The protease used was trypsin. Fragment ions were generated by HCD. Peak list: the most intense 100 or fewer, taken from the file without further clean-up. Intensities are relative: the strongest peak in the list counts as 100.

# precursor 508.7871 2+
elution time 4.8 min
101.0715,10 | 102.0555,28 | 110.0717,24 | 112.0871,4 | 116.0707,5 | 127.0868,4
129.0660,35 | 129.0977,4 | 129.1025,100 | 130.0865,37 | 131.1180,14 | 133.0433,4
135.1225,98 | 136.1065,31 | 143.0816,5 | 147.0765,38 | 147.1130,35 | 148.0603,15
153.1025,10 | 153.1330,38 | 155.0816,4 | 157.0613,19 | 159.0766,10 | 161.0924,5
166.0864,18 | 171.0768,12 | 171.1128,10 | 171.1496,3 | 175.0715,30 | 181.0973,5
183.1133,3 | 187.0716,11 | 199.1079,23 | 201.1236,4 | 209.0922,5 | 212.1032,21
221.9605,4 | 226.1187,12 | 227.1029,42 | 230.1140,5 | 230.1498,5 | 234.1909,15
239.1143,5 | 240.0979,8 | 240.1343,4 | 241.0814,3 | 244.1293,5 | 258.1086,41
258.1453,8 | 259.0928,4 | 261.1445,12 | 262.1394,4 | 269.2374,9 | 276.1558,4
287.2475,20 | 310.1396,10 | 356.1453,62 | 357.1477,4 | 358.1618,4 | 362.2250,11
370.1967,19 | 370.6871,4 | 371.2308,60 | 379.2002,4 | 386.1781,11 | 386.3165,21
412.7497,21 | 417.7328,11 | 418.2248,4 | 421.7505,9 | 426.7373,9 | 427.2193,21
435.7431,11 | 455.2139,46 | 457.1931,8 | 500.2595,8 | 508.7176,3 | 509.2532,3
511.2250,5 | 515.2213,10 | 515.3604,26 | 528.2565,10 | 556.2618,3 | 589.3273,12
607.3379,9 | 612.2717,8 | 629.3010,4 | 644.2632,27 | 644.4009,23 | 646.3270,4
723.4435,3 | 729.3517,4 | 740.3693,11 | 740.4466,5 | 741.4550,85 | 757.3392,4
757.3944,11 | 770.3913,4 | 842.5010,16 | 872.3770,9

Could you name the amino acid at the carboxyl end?
Residue: lysine (K).

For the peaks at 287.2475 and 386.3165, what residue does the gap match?
Difference 99.0690, in line with valine (V) (residue mass 99.0684).

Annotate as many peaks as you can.
y1 +K(+6.02) = 153.13, y2 +K(+6.02) = 287.25, y3 +V = 386.32, y4 +E = 515.36, y5 +E = 644.40, y6 +P = 741.46, y6++ = 371.23, y7 +T = 842.50, y7++ = 421.75, b2 +SS = 175.07, y1-H2O = 135.12, y1-NH3 = 136.11, y2-H2O = 269.24, y6-H2O = 723.44, y6-H2O++ = 362.23, y7-H2O++ = 412.75, b2-H2O = 157.06, b3-H2O = 258.11, a2 = 147.08, int. PEE = 356.15, int. EEV = 358.16, int. PEEV = 455.21, int. TPEE = 457.19, int. PEEVK(+6.02) = 589.33, E immonium = 102.06, int. PEE isotope = 357.15

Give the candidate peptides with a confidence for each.
SSTPEEVK(+6.02)K(+6.02)
Assignment confidence: confident

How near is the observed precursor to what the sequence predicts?
A theoretical m/z of 508.7867 puts the error at +0.8 ppm.

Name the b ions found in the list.
b2.

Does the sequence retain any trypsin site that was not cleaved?
Missed cleavages: none.